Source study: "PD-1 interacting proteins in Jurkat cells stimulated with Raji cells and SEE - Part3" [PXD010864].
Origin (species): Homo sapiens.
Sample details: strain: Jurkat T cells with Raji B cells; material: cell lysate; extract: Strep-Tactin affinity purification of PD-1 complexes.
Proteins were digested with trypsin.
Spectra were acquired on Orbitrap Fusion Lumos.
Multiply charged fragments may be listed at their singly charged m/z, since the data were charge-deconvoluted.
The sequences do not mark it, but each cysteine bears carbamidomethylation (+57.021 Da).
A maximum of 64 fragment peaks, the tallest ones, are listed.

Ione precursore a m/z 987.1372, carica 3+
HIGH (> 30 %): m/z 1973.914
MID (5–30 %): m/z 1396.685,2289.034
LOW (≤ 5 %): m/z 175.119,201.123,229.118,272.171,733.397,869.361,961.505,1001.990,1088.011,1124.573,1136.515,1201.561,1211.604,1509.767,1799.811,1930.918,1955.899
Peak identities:
y12	1396.685
y21	2289.034
y6	733.397
b2	229.118
y10	1211.604
y9	1124.573
y1	175.119
y2	272.171
y13	1509.767
y22²⁺	1201.561
a2	201.123
y21-NH3²⁺	1136.515
y20²⁺	1088.011
y8	961.505
Potential peptides:
1) VELSEINGDAGSN[Deamidated]YINASYIDGFKEPR, probability 55%
2) VELSEIN[Deamidated]GDAGSNYINASYIDGFKEPR, probability 30%